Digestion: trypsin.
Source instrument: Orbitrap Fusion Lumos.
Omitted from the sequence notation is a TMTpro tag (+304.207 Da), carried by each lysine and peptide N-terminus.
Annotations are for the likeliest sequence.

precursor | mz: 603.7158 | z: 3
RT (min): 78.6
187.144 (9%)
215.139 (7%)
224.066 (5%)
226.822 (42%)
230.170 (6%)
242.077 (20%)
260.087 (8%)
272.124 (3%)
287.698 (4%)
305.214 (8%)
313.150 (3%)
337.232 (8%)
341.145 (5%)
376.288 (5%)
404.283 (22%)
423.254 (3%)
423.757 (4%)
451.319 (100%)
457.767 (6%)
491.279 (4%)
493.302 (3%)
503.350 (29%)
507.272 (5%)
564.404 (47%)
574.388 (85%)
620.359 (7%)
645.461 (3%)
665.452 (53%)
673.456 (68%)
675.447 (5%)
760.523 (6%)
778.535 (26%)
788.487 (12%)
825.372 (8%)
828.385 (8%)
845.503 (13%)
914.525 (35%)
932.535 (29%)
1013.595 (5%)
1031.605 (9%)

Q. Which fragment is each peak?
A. 451.32 y1+ +K | 564.40 y2+ +I | 665.45 y3+ +T | 778.54 y4+ +L | 404.28 b1+ +V | 503.35 b2+ +V | 574.39 b3+ +A | 673.46 b4+ +V | 788.49 b5+ +N(deam) | 845.50 b6+ +G | 932.54 b7+ +S | 1031.61 b8+ +V | 760.52 y4-H2O+ | 914.53 b7-H2O+ | 1013.60 b8-H2O+ | 376.29 a1+ | 645.46 a4+ | 187.14 int. LT-CO | 215.14 int. LT | 242.08 int. N(deam)GS-H2O | 260.09 int. N(deam)GS | 272.12 int. VN(deam)G | 305.21 intact tag

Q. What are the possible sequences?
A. VVAVN(deam)GSVLTIK
Posterior probability: 99%

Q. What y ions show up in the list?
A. y1, y2, y3 and y4.

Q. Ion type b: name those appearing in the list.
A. b1, b2, b3, b4, b5, b6, b7 and b8.

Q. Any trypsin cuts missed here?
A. No missed cleavages.

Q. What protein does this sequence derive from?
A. Putative formyltransferase (Bd1681, Q6MMF2), residues 261 to 272.